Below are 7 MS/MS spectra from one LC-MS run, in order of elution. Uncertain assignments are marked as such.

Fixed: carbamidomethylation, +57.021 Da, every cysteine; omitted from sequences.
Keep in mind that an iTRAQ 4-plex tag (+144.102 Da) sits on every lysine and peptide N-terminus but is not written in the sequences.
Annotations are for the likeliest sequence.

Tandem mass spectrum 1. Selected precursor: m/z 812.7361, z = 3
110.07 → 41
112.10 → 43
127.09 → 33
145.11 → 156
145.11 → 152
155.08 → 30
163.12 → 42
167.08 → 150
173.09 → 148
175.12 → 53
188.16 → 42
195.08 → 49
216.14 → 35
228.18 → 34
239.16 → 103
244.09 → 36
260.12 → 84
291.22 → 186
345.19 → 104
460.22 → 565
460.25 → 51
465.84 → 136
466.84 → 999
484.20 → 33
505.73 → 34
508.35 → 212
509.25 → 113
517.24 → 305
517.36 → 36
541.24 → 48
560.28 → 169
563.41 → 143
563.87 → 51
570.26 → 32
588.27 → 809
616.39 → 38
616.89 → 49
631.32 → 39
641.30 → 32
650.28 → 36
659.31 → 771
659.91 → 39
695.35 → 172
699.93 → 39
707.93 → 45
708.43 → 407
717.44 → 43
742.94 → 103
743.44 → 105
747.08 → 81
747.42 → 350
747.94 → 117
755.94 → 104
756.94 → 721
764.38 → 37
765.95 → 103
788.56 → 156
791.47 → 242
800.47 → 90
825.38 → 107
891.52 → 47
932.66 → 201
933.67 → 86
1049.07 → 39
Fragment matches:
291.22 → y(1)
563.41 → y(2)
932.66 → y(4)
466.84 → y(4) 2+
216.14 → b(1)
345.19 → b(2)
460.22 → b(3)
517.24 → b(4)
588.27 → b(5)
659.31 → b(6)
508.35 → y(5)-H3PO4 2+
616.39 → y(7)-H3PO4 2+
659.91 → y(8)-H3PO4 2+
708.43 → y(9)-H3PO4 2+
570.26 → b(5)-H2O
641.30 → b(6)-H2O
825.38 → b(8)-H3PO4
560.28 → a(5)
631.32 → a(6)
244.09 → internal-DGA
145.11 → whole tag
616.89 → y(7)-H3PO4 2+ M+1
Assignment: AEDGAAPS(ph)PSSET(ph)PKKK, medium, 80%; alternatively AEDGAAPS(ph)PSS(ph)ETPKKK, very low, 15%

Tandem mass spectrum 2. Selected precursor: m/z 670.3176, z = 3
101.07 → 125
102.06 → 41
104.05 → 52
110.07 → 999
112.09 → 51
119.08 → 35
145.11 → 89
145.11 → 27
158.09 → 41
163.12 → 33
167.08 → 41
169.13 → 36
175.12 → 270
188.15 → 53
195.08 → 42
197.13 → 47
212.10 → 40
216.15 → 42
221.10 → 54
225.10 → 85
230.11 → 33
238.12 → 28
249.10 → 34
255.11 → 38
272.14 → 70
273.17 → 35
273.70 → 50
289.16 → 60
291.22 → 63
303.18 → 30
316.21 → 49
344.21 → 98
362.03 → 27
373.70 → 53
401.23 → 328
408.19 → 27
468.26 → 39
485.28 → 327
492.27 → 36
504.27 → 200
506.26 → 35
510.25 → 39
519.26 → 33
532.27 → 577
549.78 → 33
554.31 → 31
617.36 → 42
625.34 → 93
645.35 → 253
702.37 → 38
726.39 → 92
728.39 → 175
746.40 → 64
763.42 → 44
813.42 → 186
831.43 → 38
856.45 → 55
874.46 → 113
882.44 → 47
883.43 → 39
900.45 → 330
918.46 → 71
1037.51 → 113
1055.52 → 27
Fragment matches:
175.12 → y(1)
289.16 → y(2)
485.28 → y(4)
216.15 → b(1)
273.17 → b(2)
344.21 → b(3)
401.23 → b(4)
532.27 → b(5)
645.35 → b(6)
746.40 → b(7)
874.46 → b(8)
506.26 → b(9) 2+
549.78 → b(10) 2+
158.09 → y(1)-NH3
272.14 → y(2)-NH3
468.26 → y(4)-NH3
554.31 → y(5)-H3PO4
625.34 → y(6)-H3PO4
726.39 → y(7)-H3PO4
813.42 → y(8)-H3PO4
900.45 → y(9)-H3PO4
1037.51 → y(10)-H3PO4
519.26 → y(10)-H3PO4 2+
728.39 → b(7)-H2O
856.45 → b(8)-H2O
188.15 → a(1)
316.21 → a(3)
504.27 → a(5)
617.36 → a(6)
169.13 → internal-PV-CO
197.13 → internal-PV
212.10 → internal-TQ-H2O
225.10 → internal-HS
230.11 → internal-TQ
101.07 → imm(Q)
104.05 → imm(M)
110.07 → imm(H)
112.09 → imm(R-NH3)
145.11 → whole tag
Assignment: AGAGMITQHSSTAS(ph)PVNR, high, 98%

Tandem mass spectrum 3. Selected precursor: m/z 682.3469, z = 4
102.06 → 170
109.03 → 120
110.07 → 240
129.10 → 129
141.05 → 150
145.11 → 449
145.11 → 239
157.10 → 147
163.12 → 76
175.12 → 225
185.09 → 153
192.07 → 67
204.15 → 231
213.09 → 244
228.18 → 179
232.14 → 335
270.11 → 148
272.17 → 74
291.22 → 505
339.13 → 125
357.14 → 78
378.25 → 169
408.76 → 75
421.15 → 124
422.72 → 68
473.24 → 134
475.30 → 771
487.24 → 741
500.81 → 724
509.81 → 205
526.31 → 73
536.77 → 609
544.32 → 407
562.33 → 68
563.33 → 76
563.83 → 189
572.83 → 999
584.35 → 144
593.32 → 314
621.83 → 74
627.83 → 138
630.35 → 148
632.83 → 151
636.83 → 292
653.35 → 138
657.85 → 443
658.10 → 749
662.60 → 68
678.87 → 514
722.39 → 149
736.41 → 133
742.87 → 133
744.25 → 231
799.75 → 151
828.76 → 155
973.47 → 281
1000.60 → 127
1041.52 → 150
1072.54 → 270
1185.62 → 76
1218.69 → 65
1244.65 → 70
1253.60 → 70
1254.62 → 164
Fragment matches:
291.22 → y(1)
378.25 → y(2)
475.30 → y(3)
232.14 → b(1)
422.72 → b(6) 2+
973.47 → b(7)
487.24 → b(7) 2+
1072.54 → b(8)
536.77 → b(8) 2+
1185.62 → b(9)
593.32 → b(9) 2+
636.83 → b(10) 2+
742.87 → b(12) 2+
544.32 → y(4)-H3PO4
408.76 → y(5)-H3PO4 2+
1000.60 → y(7)-H3PO4
500.81 → y(7)-H3PO4 2+
572.83 → y(9)-H3PO4 2+
630.35 → y(10)-H3PO4 2+
678.87 → y(11)-H3PO4 2+
722.39 → y(12)-H3PO4 2+
627.83 → b(10)-H2O 2+
204.15 → a(1)
657.85 → p-H3PO4 4+
157.10 → internal-SP-CO
185.09 → internal-SP
213.09 → internal-PD
270.11 → internal-PDG
357.14 → internal-SPDG
102.06 → imm(E)
145.11 → whole tag
658.10 → p-H3PO4 4+ M+1
Assignment: SPERTEEVLSPDGSPSKS(ph)PSK, medium, 70%; alternatively SPERTEEVLSPDGSPS(ph)KSPSK, very low, 20%; alternatively SPERTEEVLSPDGS(ph)PSKSPSK, very low, 5%

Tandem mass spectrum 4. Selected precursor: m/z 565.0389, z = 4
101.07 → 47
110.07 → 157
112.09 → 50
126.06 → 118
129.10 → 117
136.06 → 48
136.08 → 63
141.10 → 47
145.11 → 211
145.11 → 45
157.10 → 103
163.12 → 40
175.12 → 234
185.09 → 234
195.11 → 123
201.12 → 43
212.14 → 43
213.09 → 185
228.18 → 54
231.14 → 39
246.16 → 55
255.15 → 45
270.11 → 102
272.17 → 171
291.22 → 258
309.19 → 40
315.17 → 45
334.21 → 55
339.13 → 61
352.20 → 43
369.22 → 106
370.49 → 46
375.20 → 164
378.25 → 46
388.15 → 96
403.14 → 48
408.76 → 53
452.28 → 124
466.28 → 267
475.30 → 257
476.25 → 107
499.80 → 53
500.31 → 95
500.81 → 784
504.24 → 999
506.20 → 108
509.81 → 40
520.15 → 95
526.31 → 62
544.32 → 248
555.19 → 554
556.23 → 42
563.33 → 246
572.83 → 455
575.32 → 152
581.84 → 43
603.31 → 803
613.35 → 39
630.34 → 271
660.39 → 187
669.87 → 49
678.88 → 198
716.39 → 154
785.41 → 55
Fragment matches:
291.22 → y(1)
378.25 → y(2)
475.30 → y(3)
246.16 → b(1)
375.20 → b(2)
504.24 → b(3)
603.31 → b(4)
716.39 → b(5)
544.32 → y(4)-H3PO4
408.76 → y(5)-H3PO4 2+
452.28 → y(6)-H3PO4 2+
500.81 → y(7)-H3PO4 2+
572.83 → y(9)-H3PO4 2+
630.34 → y(10)-H3PO4 2+
678.88 → y(11)-H3PO4 2+
785.41 → b(6)-H2O
476.25 → a(3)
575.32 → a(4)
157.10 → internal-SP-CO
185.09 → internal-SP
201.12 → internal-LS
213.09 → internal-PD
270.11 → internal-PDG
145.11 → whole tag
Assignment: TEEVLSPDGSPSKS(ph)PSK, high, 98%

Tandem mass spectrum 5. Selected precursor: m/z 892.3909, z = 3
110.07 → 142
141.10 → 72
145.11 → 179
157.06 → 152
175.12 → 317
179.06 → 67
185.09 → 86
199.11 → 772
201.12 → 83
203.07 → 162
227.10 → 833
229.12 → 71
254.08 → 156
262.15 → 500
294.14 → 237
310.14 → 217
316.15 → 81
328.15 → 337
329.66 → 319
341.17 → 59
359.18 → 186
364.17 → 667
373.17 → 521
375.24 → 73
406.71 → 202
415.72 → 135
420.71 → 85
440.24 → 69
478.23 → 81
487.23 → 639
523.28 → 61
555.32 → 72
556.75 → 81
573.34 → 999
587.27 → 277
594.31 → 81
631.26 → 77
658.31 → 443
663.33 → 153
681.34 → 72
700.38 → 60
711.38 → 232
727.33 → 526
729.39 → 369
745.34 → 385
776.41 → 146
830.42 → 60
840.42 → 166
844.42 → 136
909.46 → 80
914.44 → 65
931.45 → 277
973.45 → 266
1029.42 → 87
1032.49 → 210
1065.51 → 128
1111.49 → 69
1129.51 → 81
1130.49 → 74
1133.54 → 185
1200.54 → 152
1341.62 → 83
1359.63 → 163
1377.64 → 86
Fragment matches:
175.12 → y(1)
262.15 → y(2)
375.24 → y(3)
573.34 → y(5)
1029.42 → y(9)
440.24 → b(3)
587.27 → b(4)
294.14 → b(4) 2+
658.31 → b(5)
329.66 → b(5) 2+
745.34 → b(6)
373.17 → b(6) 2+
973.45 → b(8)
487.23 → b(8) 2+
555.32 → y(5)-H2O
729.39 → y(7)-H3PO4
844.42 → y(8)-H3PO4
931.45 → y(9)-H3PO4
1032.49 → y(10)-H3PO4
1133.54 → y(11)-H3PO4
1359.63 → y(13)-H3PO4
523.28 → b(4)-CH4SO
594.31 → b(5)-CH4SO
681.34 → b(6)-CH4SO
727.33 → b(6)-H2O
364.17 → b(6)-H2O 2+
840.42 → b(7)-H2O
420.71 → b(7)-H2O 2+
909.46 → b(8)-CH4SO
478.23 → b(8)-H2O 2+
1129.51 → b(10)-H2O
1200.54 → b(11)-H2O
199.11 → internal-PT
201.12 → internal-SI
203.07 → internal-DS
227.10 → internal-PE
229.12 → internal-ID
310.14 → internal-PET-H2O
316.15 → internal-SID
328.15 → internal-PET
631.26 → internal-PETTSD
110.07 → imm(H)
145.11 → whole tag
Assignment: HTGM(ox)ASIDSSAPETTSDSS(ph)PTLSR, fairly high, 90%; alternatively HTGM(ox)ASIDSSAPETTSDS(ph)SPTLSR, very low, 5%

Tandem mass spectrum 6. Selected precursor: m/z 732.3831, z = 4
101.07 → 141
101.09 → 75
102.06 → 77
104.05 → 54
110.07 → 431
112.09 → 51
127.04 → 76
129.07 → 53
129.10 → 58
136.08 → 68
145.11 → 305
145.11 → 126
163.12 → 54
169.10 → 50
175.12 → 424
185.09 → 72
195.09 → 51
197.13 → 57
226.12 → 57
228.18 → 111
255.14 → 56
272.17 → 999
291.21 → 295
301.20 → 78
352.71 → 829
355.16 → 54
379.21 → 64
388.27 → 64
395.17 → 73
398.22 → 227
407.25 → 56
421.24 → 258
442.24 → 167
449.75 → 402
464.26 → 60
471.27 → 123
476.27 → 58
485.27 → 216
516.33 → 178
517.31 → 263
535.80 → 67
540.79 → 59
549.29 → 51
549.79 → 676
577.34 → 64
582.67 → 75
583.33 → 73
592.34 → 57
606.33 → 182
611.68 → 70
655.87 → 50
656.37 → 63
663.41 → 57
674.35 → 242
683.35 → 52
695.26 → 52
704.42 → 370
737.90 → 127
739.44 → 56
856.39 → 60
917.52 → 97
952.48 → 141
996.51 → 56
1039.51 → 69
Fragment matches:
175.12 → y(1)
272.17 → y(2)
704.42 → b(4)
352.71 → b(4) 2+
421.24 → b(5) 2+
449.75 → b(6) 2+
485.27 → b(7) 2+
549.79 → b(8) 2+
606.33 → b(9) 2+
655.87 → b(10) 2+
582.67 → b(12) 3+
611.68 → b(13) 3+
255.14 → y(2)-NH3
442.24 → y(4)-H3PO4
996.51 → y(10)-H3PO4
476.27 → b(7)-H2O 2+
540.79 → b(8)-H2O 2+
101.07 → internal-GA-CO
129.07 → internal-GA
185.09 → internal-SP
195.09 → internal-HG
197.13 → internal-PV
395.17 → internal-HGAE
102.06 → imm(E)
110.07 → imm(H)
112.09 → imm(R-NH3)
136.08 → imm(Y)
145.11 → whole tag
656.37 → b(10) 2+ M+1
Assignment: AKTDHGAEIVYKSPVVSGDTS(ph)PR, fairly high, 90%; alternatively AKTDHGAEIVYKSPVVSGDT(ph)SPR, very low, 5%

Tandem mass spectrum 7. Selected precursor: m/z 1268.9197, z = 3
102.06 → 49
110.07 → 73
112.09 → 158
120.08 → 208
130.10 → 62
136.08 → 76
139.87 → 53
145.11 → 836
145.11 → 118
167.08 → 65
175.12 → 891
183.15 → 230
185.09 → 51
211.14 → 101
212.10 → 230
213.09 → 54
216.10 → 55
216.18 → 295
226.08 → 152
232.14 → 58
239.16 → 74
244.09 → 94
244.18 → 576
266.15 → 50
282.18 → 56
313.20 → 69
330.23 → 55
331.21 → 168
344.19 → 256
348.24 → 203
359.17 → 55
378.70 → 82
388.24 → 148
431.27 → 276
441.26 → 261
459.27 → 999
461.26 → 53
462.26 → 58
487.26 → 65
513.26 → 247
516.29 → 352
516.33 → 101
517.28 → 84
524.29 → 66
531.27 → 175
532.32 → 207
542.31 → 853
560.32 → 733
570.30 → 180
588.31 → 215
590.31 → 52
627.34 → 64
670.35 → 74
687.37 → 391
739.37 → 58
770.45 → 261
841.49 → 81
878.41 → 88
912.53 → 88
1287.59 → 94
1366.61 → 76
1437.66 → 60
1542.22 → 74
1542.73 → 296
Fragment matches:
175.12 → y(1)
462.26 → y(3)
590.31 → y(5)
687.37 → y(6)
344.19 → y(6) 2+
244.18 → b(1)
331.21 → b(2)
459.27 → b(3)
560.32 → b(4)
770.45 → b(6)
841.49 → b(7)
912.53 → b(8)
670.35 → y(6)-NH3
378.70 → y(7)-H3PO4 2+
313.20 → b(2)-H2O
441.26 → b(3)-H2O
542.31 → b(4)-H2O
216.18 → a(1)
431.27 → a(3)
532.32 → a(4)
183.15 → internal-PI-CO
211.14 → internal-PI
212.10 → internal-PN
216.10 → internal-SQ
282.18 → internal-PIA
359.17 → internal-PNF
513.26 → internal-PGAMR
102.06 → imm(E)
112.09 → imm(R-NH3)
120.08 → imm(F)
136.08 → imm(Y)
145.11 → whole tag
Assignment: VSQTPIAAGTGPNFSLSDLESSSYYSM(ox)S(ph)PGAMRR, medium, 70%

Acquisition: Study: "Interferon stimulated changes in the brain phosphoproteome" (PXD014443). This sample is of Mus musculus origin. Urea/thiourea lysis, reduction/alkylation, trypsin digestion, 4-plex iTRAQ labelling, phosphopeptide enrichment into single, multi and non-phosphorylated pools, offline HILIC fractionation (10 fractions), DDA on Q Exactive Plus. The sample: material: primary astrocytes; extract: singly phosphorylated peptides; fraction: 2. Digestion: trypsin.